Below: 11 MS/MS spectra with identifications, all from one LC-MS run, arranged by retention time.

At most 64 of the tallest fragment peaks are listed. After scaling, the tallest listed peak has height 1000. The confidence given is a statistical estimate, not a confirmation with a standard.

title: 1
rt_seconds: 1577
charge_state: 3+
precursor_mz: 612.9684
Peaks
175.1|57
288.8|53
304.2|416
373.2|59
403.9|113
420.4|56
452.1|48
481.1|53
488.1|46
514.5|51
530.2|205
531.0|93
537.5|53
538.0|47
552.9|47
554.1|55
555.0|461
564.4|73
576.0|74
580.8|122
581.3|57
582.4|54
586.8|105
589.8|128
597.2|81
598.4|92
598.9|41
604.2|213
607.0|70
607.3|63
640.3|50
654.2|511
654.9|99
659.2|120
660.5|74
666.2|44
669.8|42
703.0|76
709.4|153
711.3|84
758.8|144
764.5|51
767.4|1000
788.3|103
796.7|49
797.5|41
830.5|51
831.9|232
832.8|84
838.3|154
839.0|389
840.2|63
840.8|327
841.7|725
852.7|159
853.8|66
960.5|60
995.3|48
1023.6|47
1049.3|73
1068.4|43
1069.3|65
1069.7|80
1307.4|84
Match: [TMTpro]-DRTEATAEEPEER, probability 99%
Explained intensity: 42%
Source protein: Nuclear receptor corepressor 1 (Ncor1, Q60974)
Peak assignments:
| m/z | ion |
|---|---|
| 175.1 | y1 |
| 288.8 | b2++ |
| 304.2 | y2 |
| 403.9 | b4++ |
| 530.2 | y4 |
| 531.0 | y4 M+1 |
| 580.8 | y10++ or b8-H2O++ |
| 589.8 | b8++ |
| 607.0 | precursor-H2O+++ |
| 654.2 | b9++ |
| 659.2 | y5 |
| 703.0 | b10++ |
| 709.4 | y12++ |
| 758.8 | b11-NH3++ or b11-H2O++ |
| 767.4 | b11++ |
| 788.3 | y6 |
| 831.9 | b12++ |

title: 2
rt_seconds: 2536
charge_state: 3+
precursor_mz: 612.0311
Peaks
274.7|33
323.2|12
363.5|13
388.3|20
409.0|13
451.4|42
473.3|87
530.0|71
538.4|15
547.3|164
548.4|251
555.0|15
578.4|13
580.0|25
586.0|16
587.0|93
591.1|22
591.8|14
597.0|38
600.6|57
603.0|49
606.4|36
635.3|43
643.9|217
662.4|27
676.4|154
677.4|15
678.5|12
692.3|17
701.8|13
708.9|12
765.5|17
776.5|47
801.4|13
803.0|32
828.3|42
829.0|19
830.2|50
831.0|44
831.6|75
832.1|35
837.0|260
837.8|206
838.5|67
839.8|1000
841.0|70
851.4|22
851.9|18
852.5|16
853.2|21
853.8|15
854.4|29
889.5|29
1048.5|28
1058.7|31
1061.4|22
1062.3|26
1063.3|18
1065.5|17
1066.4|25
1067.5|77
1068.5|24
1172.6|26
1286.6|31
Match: [TMTpro]-IRQNEINNPK[TMTpro], probability 99%
Explained intensity: 24%
Source protein: Splicing factor 3A subunit 1 (Sf3a1, Q8K4Z5)
Peak assignments:
| m/z | ion |
|---|---|
| 274.7 | y2++ |
| 451.4 | y1 |
| 473.3 | b5++ or y9+++ |
| 530.0 | b6++ |
| 548.4 | y2 |
| 587.0 | b7++ |
| 643.9 | b8++ |
| 662.4 | y3 |
| 776.5 | y4 |
| 889.5 | y5 |
| 1058.7 | b6 |
| 1172.6 | b7 |
| 1286.6 | b8 |

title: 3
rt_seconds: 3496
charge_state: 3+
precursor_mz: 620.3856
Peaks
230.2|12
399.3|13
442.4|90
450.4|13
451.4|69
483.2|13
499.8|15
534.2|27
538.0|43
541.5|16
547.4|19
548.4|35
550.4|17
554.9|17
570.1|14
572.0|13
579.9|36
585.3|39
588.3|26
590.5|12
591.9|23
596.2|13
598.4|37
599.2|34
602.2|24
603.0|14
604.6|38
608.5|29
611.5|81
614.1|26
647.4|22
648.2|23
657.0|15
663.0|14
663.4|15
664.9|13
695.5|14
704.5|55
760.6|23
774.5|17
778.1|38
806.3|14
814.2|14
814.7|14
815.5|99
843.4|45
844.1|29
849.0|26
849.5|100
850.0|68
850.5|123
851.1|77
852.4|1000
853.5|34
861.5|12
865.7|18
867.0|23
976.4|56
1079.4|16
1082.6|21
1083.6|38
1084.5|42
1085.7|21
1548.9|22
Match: [TMTpro]-GGDIITDK[TMTpro]K[TMTpro], probability 90%
Explained intensity: 10%
Source protein: Cyclic nucleotide-gated channel beta-1 (Cngb1, E1AZ71)
Peak assignments:
| m/z | ion |
|---|---|
| 442.4 | y2++ |
| 451.4 | y1 |
| 534.2 | b3 |
| 647.4 | b4 |
| 760.6 | b5 |
| 861.5 | b6 |
| 976.4 | b7 |

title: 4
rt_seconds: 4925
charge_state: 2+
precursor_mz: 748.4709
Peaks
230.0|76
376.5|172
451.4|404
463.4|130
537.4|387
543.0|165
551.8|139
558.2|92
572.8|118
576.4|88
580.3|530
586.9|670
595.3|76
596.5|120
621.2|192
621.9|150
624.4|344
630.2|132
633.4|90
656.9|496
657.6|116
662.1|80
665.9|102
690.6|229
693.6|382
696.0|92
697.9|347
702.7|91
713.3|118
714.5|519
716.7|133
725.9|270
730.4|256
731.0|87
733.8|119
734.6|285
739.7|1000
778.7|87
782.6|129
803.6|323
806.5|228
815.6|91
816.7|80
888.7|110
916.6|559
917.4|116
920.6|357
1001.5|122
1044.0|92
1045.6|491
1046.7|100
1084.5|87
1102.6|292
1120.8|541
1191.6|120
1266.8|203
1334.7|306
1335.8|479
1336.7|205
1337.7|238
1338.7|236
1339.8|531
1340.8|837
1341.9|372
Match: [TMTpro]-ASLNLIEK[TMTpro], probability 99%
Explained intensity: 33%
Source protein: Importin subunit alpha-1 (Kpna2, P52293)
Peak assignments:
| m/z | ion |
|---|---|
| 451.4 | y1 |
| 463.4 | b2 |
| 576.4 | b3 |
| 580.3 | y2 |
| 693.6 | y3 |
| 739.7 | precursor-H2O++ |
| 803.6 | b5 |
| 806.5 | y4 |
| 888.7 | a6 |
| 916.6 | b6 |
| 917.4 | b6 M+1 |
| 920.6 | y5 |
| 1045.6 | b7 |
| 1046.7 | b7 M+1 |
| 1120.8 | y7 |

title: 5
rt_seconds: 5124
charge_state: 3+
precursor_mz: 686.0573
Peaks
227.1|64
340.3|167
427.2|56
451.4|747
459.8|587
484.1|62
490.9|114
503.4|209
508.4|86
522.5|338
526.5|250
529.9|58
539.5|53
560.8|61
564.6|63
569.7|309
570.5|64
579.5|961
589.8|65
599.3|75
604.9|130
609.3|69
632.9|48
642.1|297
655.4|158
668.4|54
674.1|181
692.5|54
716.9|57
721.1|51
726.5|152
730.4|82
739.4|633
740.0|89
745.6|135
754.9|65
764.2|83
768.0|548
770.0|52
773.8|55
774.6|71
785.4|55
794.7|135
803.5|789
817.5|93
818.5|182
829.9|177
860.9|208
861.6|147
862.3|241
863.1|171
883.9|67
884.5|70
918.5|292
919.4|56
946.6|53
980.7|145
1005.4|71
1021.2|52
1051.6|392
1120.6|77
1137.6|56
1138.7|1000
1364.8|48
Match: [TMTpro]-LVADNYASPELGAK[TMTpro], probability 99%
Explained intensity: 67%
Source protein: Retinol-binding protein 3 (Rbp3, P49194)
Peak assignments:
| m/z | ion |
|---|---|
| 451.4 | y1 |
| 459.8 | y6++ |
| 490.9 | b6++ |
| 503.4 | y7++ |
| 522.5 | y2 |
| 526.5 | b7++ |
| 529.9 | y8-H2O++ |
| 569.7 | b8++ |
| 579.5 | y3 |
| 674.1 | b10-H2O++ |
| 692.5 | y4 |
| 730.4 | b11-H2O++ |
| 739.4 | b11++ |
| 768.0 | b12++ |
| 794.7 | b13-H2O++ |
| 803.5 | b13++ |
| 817.5 | b5 |
| 918.5 | y6 |
| 919.4 | y6 M+1 |
| 980.7 | b6 |
| 1051.6 | b7 |
| 1120.6 | b8-H2O |
| 1138.7 | b8 |
| 1364.8 | b10 |

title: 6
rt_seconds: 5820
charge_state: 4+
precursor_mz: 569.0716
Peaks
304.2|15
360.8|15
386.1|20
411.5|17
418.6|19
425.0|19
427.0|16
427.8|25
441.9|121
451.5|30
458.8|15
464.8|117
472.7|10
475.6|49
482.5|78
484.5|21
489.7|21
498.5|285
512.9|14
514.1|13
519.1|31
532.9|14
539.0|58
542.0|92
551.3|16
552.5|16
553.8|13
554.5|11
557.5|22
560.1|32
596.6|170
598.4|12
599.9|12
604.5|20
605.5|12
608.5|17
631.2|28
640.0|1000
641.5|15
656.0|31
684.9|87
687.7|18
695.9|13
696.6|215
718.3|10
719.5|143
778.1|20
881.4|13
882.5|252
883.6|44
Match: [TMTpro]-IGEDYISDLDQLRK[TMTpro], probability 99%
Explained intensity: 82%
Source protein: Glycogen phosphorylase, muscle form (Pygm, Q9WUB3)
Peak assignments:
| m/z | ion |
|---|---|
| 441.9 | b5++ |
| 451.5 | y1 |
| 464.8 | y9+++ |
| 475.6 | b2 |
| 482.5 | y5++ |
| 498.5 | b6++ |
| 519.1 | y10+++ |
| 539.0 | y6++ |
| 542.0 | b7++ |
| 596.6 | y7++ |
| 604.5 | b3 |
| 640.0 | y8++ |
| 656.0 | b9++ |
| 696.6 | y9++ |
| 719.5 | b4 |
| 778.1 | y10++ |
| 882.5 | b5 |
| 883.6 | b5 M+1 |

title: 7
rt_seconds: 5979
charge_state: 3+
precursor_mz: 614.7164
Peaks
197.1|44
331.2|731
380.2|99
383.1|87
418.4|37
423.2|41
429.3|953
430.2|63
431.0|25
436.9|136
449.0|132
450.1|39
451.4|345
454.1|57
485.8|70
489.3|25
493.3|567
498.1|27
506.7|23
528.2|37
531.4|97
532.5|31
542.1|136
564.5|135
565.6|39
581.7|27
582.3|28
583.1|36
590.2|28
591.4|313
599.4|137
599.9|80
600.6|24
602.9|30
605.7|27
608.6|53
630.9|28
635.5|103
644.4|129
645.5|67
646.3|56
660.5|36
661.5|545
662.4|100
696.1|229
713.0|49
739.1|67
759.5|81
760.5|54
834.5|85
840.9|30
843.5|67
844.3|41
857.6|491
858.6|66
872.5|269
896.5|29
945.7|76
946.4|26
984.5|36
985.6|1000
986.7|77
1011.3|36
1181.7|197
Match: [TMTpro]-NQDPIIPVPLK[TMTpro], probability 99%
Explained intensity: 70%
Source protein: Microtubule-associated protein 6 (Map6, Q7TSJ2)
Peak assignments:
| m/z | ion |
|---|---|
| 331.2 | y3++ |
| 380.2 | b4++ |
| 429.3 | y5++ |
| 436.9 | b5++ |
| 451.4 | y1 |
| 485.8 | y6++ |
| 493.3 | b6++ |
| 542.1 | b7++ |
| 564.5 | y2 |
| 565.6 | y2 M+1 |
| 630.9 | b9-H2O++ |
| 644.4 | b3-H2O |
| 645.5 | b3-H2O M+1 |
| 661.5 | y3 |
| 759.5 | b4 |
| 857.6 | y5 |
| 858.6 | y5 M+1 |
| 872.5 | b5 |
| 985.6 | b6 |
| 986.7 | b6 M+1 |
| 1181.7 | b8 |

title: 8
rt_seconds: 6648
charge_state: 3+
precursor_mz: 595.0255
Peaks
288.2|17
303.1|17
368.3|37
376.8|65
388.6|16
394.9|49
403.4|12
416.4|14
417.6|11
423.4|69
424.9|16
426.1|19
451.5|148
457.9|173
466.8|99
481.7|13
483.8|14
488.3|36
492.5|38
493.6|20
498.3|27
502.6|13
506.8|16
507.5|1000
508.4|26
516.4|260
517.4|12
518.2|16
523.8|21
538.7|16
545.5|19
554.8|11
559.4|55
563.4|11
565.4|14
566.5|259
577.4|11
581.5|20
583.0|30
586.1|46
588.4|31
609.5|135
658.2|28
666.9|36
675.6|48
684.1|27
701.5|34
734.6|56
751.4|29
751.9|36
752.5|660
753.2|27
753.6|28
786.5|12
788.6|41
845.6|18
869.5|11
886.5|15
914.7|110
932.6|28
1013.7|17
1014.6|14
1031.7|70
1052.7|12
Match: [TMTpro]-VSLALGSVWDK[TMTpro], probability 99%
Explained intensity: 78%
Source protein: Glucosidase II alpha-subunit (Q9R1N7)
Peak assignments:
| m/z | ion |
|---|---|
| 376.8 | y3++ |
| 394.9 | b5++ |
| 423.4 | b6++ |
| 451.5 | y1 |
| 457.9 | b7-H2O++ |
| 466.8 | b7++ |
| 498.3 | y6++ |
| 507.5 | b8-H2O++ |
| 516.4 | b8++ |
| 566.5 | y2 |
| 609.5 | b9++ |
| 666.9 | b10++ |
| 675.6 | b4 |
| 734.6 | y3-H2O |
| 752.5 | y3 |
| 788.6 | b5 |
| 914.7 | b7-H2O |
| 932.6 | b7 |
| 1031.7 | b8 |

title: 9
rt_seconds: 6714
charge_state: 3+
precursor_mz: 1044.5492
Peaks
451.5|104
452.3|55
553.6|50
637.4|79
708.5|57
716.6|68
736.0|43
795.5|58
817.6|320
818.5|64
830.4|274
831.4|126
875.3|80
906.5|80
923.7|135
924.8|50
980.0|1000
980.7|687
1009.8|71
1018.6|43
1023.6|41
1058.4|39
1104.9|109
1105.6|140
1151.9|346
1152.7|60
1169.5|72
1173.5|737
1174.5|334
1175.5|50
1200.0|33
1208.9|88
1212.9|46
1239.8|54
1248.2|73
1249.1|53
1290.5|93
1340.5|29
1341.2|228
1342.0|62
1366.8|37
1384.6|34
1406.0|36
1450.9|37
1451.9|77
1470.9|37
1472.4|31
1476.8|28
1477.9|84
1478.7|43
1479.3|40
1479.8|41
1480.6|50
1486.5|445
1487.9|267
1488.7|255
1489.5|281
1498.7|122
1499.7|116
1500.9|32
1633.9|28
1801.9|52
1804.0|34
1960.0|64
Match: [TMTpro]-FTYNPMDPLDYK[TMTpro]DQSAWK[TMTpro], probability 99%
Explained intensity: 53%
Source protein: Cone-rod homeobox protein (Crx, O54751)
Peak assignments:
| m/z | ion |
|---|---|
| 451.5 | y1 |
| 452.3 | b1 |
| 637.4 | y2 |
| 708.5 | y3 |
| 795.5 | y4 |
| 817.6 | y8++ |
| 830.4 | b4 |
| 875.3 | y9++ |
| 906.5 | y5-NH3 |
| 923.7 | y5 |
| 924.8 | y5 M+1 |
| 980.0 | y11++ |
| 1058.4 | b6 |
| 1104.9 | b13++ |
| 1151.9 | y14++ |
| 1173.5 | b7 |
| 1174.5 | b7 M+1 |
| 1208.9 | y15++ |
| 1248.2 | b16++ |
| 1290.5 | y16++ |
| 1470.9 | y7 |
| 1480.6 | b10-H2O |
| 1498.7 | b10 |
| 1499.7 | b10 M+1 |
| 1633.9 | y8 |

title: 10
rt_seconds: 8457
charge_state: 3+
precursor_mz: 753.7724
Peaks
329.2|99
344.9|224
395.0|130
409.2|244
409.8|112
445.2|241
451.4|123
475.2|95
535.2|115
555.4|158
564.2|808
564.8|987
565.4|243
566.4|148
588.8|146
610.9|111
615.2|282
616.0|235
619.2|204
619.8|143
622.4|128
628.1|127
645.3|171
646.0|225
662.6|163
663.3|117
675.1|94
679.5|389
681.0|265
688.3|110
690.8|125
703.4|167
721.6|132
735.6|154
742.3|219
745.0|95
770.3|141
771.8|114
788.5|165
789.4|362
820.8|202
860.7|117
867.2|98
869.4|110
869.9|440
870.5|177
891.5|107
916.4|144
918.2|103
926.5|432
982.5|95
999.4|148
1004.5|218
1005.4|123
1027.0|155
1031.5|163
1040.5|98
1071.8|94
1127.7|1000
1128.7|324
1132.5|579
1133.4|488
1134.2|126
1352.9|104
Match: [TMTpro]-GILSITDQPPLVQAIFSR, probability 99%
Explained intensity: 36%
Source protein: Serine/threonine-protein phosphatase 6 regulatory ankyrin repeat subunit C (Ankrd52, Q8BTI7)
Peak assignments:
| m/z | ion |
|---|---|
| 409.2 | y3 |
| 475.2 | b2 |
| 564.2 | y10++ |
| 703.4 | y6-H2O |
| 788.5 | b5 |
| 869.9 | b14++ |
| 926.5 | b15++ |
| 1004.5 | b7 |
| 1005.4 | b7 M+1 |
| 1127.7 | y10 |
| 1128.7 | y10 M+1 |
| 1132.5 | b8 |
| 1133.4 | b8 M+1 |

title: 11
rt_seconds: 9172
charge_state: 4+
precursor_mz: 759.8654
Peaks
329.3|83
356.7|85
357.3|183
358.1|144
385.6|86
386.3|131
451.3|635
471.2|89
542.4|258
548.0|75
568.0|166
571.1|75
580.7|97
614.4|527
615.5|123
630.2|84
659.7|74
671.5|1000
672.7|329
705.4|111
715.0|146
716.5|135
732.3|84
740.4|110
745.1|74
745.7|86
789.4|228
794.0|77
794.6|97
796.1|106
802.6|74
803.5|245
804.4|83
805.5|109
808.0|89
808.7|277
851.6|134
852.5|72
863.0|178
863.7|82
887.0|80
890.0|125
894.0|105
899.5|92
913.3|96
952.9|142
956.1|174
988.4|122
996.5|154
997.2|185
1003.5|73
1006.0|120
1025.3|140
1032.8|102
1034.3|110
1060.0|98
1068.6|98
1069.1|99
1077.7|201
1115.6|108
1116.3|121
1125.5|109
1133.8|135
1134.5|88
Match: [Acetyl]-AGWNAYIDSLMADGTC[Carbamidomethyl]QDAAIVGYK[TMTpro], probability 99%
Explained intensity: 46%
Source protein: Profilin-1 (Pfn1, P62962)
Peak assignments:
| m/z | ion |
|---|---|
| 329.3 | a3 |
| 357.3 | b3 |
| 451.3 | y1 |
| 471.2 | b4 |
| 542.4 | b5 |
| 571.1 | y8++ |
| 614.4 | y2 |
| 615.5 | y2 M+1 |
| 659.7 | b12-H2O++ |
| 671.5 | y3 |
| 672.7 | y3 M+1 |
| 705.4 | b6 |
| 794.0 | y12++ |
| 851.6 | y13++ |
| 887.0 | y14++ |
| 952.9 | y15++ |
| 1003.5 | b9-NH3 |
| 1077.7 | b20++ |
| 1115.6 | b10-H2O |
| 1133.8 | b10 |

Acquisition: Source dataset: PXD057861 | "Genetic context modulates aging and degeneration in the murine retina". Species sampled: Mus musculus. Sample conditions: material: retina; mixed conditions: nine mouse strains at 4, 12 and 18 months, both sexes, plus pooled carrier channel. Enzyme used for proteolysis: trypsin. Setup: Orbitrap Eclipse, CID. Fragment tolerance: 0.5 m/z.